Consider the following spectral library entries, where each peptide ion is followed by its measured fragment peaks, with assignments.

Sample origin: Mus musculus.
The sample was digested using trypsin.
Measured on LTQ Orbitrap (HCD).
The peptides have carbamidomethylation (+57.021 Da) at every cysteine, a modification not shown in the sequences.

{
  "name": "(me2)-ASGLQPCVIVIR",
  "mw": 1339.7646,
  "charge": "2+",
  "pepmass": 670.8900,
  "mass_to_charge": [846.488, 175.119, 841.424, 954.510, 495.293, 1053.575, 742.358, 661.886, 467.299, 288.204, 1002.610, 759.457, 501.811, 271.177, 813.432, 582.331, 1166.673, 558.352, 651.350, 500.355, 599.427, 714.364, 158.092, 199.177, 460.223, 387.271, 347.138, 926.516, 185.164, 871.526, 370.246, 110.071, 156.112, 750.415, 655.881, 1025.588, 226.082, 136.075, 272.173, 116.070],
  "h": [100, 87, 84, 80, 45, 44, 40, 39, 34, 32, 29, 26, 24, 19, 17, 14, 12, 11, 11, 10, 9, 9, 8, 8, 8, 8, 8, 7, 7, 7, 7, 6, 6, 6, 6, 6, 6, 6, 6, 6],
  "ion": ["", "y1", "b8", "b9", "", "b10", "b7", "parent-H2O²⁺", "", "y2", "", "y6", "", "y2-NH3", "a8", "b6", "b11", "", "", "y4", "y5", "a7", "y1-NH3", "", "", "y3", "", "a9", "", "", "y3-NH3", "", "", "", "", "a10", "", "", "", ""]
}
Assignment confidence: 90%

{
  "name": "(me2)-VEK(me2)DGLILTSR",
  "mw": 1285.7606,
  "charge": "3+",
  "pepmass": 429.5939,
  "mass_to_charge": [580.338, 571.324, 175.119, 476.283, 874.499, 515.817, 359.029, 363.198, 759.470, 269.150, 698.411, 684.395, 589.368, 543.307, 670.414, 318.227, 476.838, 585.324, 335.708, 245.124, 158.093, 401.204, 159.076, 550.293, 700.431, 553.300, 300.154, 346.171, 141.066, 572.320, 262.150, 797.480, 286.175, 185.129, 726.384, 477.278, 413.237, 458.214, 525.304, 511.993],
  "h": [100, 76, 71, 68, 52, 47, 46, 44, 44, 42, 38, 32, 32, 31, 28, 27, 26, 23, 21, 20, 19, 17, 16, 15, 15, 15, 15, 15, 14, 13, 13, 12, 11, 11, 11, 10, 10, 10, 10, 9],
  "ion": ["y10²⁺", "", "y1", "y4", "y8", "y9²⁺", "", "y3", "y7", "", "b6", "", "y5", "", "a6", "", "", "b5", "", "y2-NH3", "y1-NH3", "int(EK(me2)D)", "", "", "", "", "", "y3-NH3", "", "", "y2", "", "int(EK(me2))", "", "", "", "", "", "", ""]
}
Assignment confidence: 90%

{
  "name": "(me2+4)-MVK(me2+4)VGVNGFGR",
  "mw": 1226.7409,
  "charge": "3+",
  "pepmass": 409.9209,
  "mass_to_charge": [136.109, 243.201, 805.429, 532.830, 706.362, 483.295, 175.119, 550.273, 436.231, 120.081, 189.153, 288.222, 158.092, 487.391, 232.140, 215.114, 345.244, 533.245, 686.451, 260.227, 416.316, 788.390, 579.411, 515.387, 524.317, 689.332, 629.429, 649.342, 561.241, 331.301, 322.188, 419.203, 379.209, 423.325, 474.784, 290.210, 359.296, 183.149, 325.748, 437.227],
  "h": [100, 57, 38, 35, 29, 20, 17, 14, 14, 13, 12, 11, 10, 10, 10, 9, 8, 7, 7, 6, 5, 5, 5, 5, 5, 4, 4, 4, 4, 4, 3, 3, 3, 3, 3, 3, 3, 3, 3, 3],
  "ion": ["a1", "", "y8", "y10²⁺", "y7", "y9²⁺", "y1", "y5", "y4", "imm F", "", "", "y1-NH3", "", "y2", "y2-NH3", "", "y5-NH3", "", "int(VK(me2+4))", "int(VK(me2+4)VG)", "", "b5", "", "y10-NH3²⁺", "y7-NH3", "", "y6", "", "", "", "y4-NH3", "y3", "b3", "y9-NH3²⁺", "b5²⁺", "int(VK(me2+4)V)", "", "", ""]
}
Assignment confidence: 90%